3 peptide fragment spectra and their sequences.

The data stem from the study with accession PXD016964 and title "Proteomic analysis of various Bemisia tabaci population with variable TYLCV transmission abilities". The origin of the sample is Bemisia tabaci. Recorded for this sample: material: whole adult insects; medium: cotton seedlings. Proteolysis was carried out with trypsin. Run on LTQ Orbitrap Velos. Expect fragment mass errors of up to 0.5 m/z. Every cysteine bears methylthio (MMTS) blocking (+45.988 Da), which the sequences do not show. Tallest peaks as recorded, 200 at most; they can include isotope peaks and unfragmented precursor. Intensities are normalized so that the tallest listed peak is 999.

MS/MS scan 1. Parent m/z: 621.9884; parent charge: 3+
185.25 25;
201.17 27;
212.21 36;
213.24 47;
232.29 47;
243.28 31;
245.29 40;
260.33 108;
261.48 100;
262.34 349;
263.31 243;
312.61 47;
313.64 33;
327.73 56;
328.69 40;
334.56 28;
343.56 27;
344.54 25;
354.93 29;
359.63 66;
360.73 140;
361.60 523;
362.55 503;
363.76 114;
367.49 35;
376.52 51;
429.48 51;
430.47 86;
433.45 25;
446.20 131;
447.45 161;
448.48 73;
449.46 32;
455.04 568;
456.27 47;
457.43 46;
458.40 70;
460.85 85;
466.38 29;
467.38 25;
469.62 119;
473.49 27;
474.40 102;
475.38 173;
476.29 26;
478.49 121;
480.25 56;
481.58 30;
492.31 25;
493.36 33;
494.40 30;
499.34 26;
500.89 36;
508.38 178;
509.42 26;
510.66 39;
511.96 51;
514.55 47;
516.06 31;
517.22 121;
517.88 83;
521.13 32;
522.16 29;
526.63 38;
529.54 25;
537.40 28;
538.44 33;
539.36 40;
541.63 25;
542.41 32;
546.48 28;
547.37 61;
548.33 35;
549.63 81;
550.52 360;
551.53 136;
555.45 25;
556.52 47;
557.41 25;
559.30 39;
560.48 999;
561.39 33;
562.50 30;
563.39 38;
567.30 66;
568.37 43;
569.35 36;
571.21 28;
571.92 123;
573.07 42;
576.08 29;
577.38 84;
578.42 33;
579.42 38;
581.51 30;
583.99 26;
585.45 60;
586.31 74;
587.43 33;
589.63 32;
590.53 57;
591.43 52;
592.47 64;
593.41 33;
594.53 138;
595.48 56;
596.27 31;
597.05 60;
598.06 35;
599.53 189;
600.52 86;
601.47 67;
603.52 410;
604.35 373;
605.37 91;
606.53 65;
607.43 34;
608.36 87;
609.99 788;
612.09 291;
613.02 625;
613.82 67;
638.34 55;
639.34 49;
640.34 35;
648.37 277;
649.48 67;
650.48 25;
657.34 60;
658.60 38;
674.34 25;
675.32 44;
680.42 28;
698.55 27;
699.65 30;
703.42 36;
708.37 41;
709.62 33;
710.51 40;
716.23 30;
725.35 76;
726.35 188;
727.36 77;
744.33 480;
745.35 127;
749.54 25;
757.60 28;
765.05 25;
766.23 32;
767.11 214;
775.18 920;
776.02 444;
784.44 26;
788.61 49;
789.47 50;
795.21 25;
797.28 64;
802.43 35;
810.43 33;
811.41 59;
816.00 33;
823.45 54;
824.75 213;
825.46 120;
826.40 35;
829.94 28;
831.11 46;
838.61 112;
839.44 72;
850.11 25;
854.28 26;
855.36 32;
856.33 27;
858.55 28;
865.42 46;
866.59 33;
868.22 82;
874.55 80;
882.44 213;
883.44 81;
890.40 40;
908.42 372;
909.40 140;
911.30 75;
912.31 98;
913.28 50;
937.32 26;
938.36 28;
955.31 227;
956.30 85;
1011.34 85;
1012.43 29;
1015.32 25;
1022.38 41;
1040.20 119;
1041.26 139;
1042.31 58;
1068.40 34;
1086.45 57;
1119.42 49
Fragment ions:
- 547.37: y5
- 648.37: y6
- 811.41: y7
- 908.42: y8
- 455.04: y8++
- 560.48: y10++
- 603.52: y11++
- 767.11: y14++
- 874.55: y16++
- 657.34: b6
- 744.33: b7
- 955.31: b9
- 478.49: b9++
- 608.36: b11++
- 726.35: b7-H2O
- 517.88: b10-H2O++
- 649.48: y6 M+1
- 745.35: b7 M+1
- 909.40: y8 M+1
- 956.30: b9 M+1
Call: DSKPQTSPNPYTVTVTK isolated at M+1 (very high, 99%)
Formula: C81H131N21O29; Bond coverage: 8 of 16; Protein's organism: Bemisia tabaci; Neutral mass: 1862.943 Da (M+1 peak); Order not fixed by the main ion series: S2-K3, P4-T6, P8-N9, V13-K17

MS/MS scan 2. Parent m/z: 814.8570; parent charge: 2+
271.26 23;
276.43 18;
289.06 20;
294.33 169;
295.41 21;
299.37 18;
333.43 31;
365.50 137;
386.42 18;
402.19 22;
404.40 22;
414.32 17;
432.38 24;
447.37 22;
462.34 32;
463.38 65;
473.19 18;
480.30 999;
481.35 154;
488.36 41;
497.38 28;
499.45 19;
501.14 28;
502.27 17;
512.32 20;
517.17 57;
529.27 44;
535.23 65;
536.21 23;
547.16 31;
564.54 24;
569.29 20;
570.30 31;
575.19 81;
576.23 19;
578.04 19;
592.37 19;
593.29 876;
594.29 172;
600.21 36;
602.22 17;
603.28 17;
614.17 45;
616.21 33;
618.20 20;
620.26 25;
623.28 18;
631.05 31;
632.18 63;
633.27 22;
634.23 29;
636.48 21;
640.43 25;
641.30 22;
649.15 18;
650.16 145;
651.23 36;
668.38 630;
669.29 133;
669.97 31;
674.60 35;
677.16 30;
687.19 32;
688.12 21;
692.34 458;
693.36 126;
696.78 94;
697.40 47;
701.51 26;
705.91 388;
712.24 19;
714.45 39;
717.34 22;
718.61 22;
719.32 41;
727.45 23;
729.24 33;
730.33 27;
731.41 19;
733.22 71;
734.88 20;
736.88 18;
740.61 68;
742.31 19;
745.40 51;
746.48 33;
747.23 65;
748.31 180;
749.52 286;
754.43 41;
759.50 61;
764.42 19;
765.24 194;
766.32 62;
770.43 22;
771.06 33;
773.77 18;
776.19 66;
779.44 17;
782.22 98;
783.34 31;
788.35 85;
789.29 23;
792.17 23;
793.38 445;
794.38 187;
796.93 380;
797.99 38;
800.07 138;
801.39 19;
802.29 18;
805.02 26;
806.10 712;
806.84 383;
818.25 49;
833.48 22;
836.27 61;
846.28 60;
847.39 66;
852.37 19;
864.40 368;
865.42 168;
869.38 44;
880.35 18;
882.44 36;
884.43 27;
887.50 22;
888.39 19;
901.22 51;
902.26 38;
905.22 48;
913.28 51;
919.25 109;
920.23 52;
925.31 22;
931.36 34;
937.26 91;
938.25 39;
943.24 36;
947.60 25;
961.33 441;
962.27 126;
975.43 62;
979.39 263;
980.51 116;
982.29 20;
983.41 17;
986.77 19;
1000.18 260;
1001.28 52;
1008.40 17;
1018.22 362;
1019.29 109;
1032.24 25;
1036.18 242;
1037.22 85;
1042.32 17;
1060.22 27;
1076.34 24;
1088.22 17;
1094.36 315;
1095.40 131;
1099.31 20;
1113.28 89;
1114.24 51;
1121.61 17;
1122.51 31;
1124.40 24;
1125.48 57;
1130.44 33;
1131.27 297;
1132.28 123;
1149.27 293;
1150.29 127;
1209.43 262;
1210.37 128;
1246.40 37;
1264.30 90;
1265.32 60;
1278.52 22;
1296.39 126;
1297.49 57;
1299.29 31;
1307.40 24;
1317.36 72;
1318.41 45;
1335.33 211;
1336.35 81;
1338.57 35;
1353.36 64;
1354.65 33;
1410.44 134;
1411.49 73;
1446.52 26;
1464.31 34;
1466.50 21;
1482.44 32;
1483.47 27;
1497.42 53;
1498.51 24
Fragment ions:
- 294.33: y2
- 480.30: y4
- 593.29: y5
- 692.34: y6
- 793.38: y7
- 864.40: y8
- 979.39: y9
- 1094.36: y10
- 1209.43: y11
- 1296.39: y12
- 1410.44: y14
- 705.91: y14++
- 749.52: y15++
- 535.23: b6
- 650.16: b7
- 765.24: b8
- 836.27: b9
- 937.26: b10
- 1036.18: b11
- 1149.27: b12
- 1264.30: b13
- 1335.33: b14
- 1482.44: b15
- 575.19: y5-H2O
- 847.39: y8-NH3
- 1278.52: y12-H2O
- 517.17: b6-H2O
- 632.18: b7-H2O
- 818.25: b9-H2O
- 919.25: b10-H2O
- 1018.22: b11-H2O
- 1131.27: b12-H2O
- 1246.40: b13-H2O
- 1317.36: b14-H2O
- 806.10: precursor-H2O++
- 806.84: precursor-NH3++
- 481.35: y4 M+1
- 536.21: b6 M+1
- 594.29: y5 M+1
- 633.27: b7-H2O M+1
- 651.23: b7 M+1
- 693.36: y6 M+1
- 766.32: b8 M+1
- 794.38: y7 M+1
- 865.42: y8 M+1
- 920.23: b10-H2O M+1
- 938.25: b10 M+1
- 980.51: y9 M+1
- 1019.29: b11-H2O M+1
- 1037.22: b11 M+1
- 1095.40: y10 M+1
- 1132.28: b12-H2O M+1
- 1150.29: b12 M+1
- 1210.37: y11 M+1
- 1265.32: b13 M+1
- 1297.49: y12 M+1
- 1336.35: b14 M+1
- 1411.49: y14 M+1
- 1483.47: b15 M+1
Call: MSGGSDDDATVIN[Deamidated]AFK (very high, 99%)
Formula: C67H105N17O28S; Bond coverage: 14 of 15; Protein's organism: Bemisia tabaci; Neutral mass: 1627.699 Da; Order not fixed by the main ion series: none

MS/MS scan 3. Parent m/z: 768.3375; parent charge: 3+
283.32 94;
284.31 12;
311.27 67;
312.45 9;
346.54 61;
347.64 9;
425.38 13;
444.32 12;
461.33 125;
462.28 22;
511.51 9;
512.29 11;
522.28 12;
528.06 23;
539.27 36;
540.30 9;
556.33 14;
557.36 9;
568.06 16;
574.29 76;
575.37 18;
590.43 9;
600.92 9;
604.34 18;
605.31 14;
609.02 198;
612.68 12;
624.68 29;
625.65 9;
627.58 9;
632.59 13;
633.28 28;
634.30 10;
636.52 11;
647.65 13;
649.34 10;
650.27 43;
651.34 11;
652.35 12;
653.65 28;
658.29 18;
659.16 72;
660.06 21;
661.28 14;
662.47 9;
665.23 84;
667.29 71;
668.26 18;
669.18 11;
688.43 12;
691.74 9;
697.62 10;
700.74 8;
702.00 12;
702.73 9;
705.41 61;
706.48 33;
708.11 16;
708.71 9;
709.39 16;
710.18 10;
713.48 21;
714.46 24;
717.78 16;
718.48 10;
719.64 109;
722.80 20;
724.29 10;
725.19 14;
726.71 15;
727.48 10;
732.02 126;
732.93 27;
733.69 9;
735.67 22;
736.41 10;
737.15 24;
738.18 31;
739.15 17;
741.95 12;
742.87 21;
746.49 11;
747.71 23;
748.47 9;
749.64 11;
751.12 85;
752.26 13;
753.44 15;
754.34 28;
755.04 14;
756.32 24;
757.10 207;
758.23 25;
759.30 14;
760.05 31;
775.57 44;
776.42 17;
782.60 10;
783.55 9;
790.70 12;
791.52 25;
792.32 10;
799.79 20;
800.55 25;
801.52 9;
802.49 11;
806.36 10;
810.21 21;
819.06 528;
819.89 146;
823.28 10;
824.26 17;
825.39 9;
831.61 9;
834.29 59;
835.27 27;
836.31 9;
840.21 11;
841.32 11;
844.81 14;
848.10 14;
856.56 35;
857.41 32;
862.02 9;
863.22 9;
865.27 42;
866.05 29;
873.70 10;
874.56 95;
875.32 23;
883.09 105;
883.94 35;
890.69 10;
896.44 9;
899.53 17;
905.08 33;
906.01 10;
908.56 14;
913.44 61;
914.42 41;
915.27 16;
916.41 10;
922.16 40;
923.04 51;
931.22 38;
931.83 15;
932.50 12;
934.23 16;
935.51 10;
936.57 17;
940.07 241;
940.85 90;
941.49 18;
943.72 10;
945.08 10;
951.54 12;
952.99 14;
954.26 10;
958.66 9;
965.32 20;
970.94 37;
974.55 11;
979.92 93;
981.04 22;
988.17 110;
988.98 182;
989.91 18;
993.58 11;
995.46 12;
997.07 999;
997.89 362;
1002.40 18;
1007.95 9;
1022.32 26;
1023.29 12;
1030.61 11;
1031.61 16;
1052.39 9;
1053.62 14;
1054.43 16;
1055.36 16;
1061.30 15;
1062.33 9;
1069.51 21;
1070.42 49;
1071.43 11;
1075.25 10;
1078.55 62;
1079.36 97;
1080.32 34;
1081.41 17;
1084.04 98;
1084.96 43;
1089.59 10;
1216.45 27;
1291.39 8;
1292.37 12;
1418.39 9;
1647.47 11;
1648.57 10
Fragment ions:
- 461.33: y4
- 574.29: y5
- 705.41: y6
- 834.29: y7
- 965.32: y8
- 1022.32: y9
- 1079.36: y10
- 1216.45: y11
- 609.02: y11++
- 732.02: y13++
- 775.57: y14++
- 819.06: y15++
- 883.09: y16++
- 940.07: y17++
- 997.07: y18++
- 665.23: y18+++
- 1078.55: y19++
- 719.64: y19+++
- 311.27: b2
- 539.27: b4
- 667.29: b5
- 754.34: b6
- 799.79: b14++
- 865.27: b15++
- 922.16: b16++
- 650.27: b5-NH3
- 283.32: a2
- 988.17: y18-H2O++ or b8
- 462.28: y4 M+1
- 540.30: b4 M+1
- 575.37: y5 M+1
- 651.34: b5-NH3 M+1
- 668.26: b5 M+1
- 706.48: y6 M+1
- 835.27: y7 M+1
- 1023.29: y9 M+1
- 1080.32: y10 M+1
Call: FYNNQSSFVHGGMEMLN[Deamidated]GNR (high, 90%); alternatively FYNNQSSFVHGGMEMLNGN[Deamidated]R (very low, 10%)
Formula: C98H143N29O32S2; Bond coverage: 15 of 19; Protein's organism: Bemisia tabaci; Neutral mass: 2301.991 Da; Order not fixed by the main ion series: F8-V9, N17-R20